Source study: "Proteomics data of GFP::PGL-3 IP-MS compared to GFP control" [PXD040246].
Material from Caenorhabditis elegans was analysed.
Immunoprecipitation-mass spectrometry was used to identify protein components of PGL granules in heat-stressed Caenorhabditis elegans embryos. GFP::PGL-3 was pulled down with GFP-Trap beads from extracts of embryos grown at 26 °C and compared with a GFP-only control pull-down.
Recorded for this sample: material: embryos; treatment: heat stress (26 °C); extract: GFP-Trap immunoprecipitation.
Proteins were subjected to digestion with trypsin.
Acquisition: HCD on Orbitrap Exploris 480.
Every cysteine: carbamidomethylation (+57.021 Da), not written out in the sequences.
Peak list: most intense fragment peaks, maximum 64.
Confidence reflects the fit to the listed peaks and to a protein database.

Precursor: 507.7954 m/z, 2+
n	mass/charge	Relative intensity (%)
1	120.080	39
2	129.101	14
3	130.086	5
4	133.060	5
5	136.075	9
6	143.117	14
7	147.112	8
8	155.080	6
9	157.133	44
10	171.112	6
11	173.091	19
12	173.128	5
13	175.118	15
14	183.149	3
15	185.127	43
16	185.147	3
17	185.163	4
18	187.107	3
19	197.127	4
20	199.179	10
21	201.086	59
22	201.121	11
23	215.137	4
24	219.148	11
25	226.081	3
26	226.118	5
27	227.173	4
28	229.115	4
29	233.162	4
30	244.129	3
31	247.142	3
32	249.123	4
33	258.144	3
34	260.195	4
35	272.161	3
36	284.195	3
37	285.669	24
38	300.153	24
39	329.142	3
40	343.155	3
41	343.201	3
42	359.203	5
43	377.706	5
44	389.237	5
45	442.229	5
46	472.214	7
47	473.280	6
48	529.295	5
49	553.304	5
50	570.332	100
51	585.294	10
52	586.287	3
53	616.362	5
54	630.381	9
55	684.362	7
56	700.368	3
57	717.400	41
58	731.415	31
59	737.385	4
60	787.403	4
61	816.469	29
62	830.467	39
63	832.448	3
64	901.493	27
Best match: IAVDNLIEK
Confidence in the match: 99%
Modifications: none
Bond coverage: 6 of 8
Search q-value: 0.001
From protein: HAT C-terminal dimerisation domain-containing protein (C09E7.4, Q9N5Z0)
Protein's organism: Caenorhabditis elegans
Measured neutral mass: 1013.576 Da
Order not fixed by the main ion series: N5-L6, I7-E8
Fragment matches: 129.101 is y1-H2O, 130.086 is y1-NH3, 147.112 is y1, 157.133 is a2, 185.127 is b2, 258.144 is y2-H2O, 284.195 is b3, 329.142 is VDN internal, 389.237 is y3, 442.229 is VDNL internal, 616.362 is y5, 901.493 is y8